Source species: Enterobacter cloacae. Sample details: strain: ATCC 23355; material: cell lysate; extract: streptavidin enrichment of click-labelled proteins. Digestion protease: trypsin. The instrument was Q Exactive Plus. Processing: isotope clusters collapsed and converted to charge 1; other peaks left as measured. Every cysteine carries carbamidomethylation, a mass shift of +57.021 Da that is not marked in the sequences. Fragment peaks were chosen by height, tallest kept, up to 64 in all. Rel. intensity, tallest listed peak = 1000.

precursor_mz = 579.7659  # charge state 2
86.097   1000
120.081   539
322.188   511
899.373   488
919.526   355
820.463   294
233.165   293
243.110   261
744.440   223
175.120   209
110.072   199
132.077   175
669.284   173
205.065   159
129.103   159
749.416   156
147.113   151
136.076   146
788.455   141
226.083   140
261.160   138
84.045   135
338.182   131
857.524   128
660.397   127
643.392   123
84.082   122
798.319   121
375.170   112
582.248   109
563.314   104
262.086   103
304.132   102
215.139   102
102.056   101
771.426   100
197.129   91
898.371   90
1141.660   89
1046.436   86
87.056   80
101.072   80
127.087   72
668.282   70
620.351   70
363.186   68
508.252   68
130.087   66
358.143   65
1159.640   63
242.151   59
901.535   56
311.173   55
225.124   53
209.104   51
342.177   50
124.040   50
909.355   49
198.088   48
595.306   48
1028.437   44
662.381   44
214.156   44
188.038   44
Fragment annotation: 175.120 y1 | 322.188 y2 | 508.252 y4 | 668.282 y5 | 898.371 y7 | 261.160 b2 | 233.165 a2 | 84.045 immonium E-H2O | 86.097 immonium L/I | 102.056 immonium E | 120.081 immonium F
Candidate: LFTECADFR 0.99
Formula: C51H75N13O16S | Calculated monoisotopic mass: 1157.5175 Da | Mass error: -0.3 ppm | Matched intensity: 34% | Bonds covered: 5 of 8 | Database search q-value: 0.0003 | Neutral mass: 1157.517 Da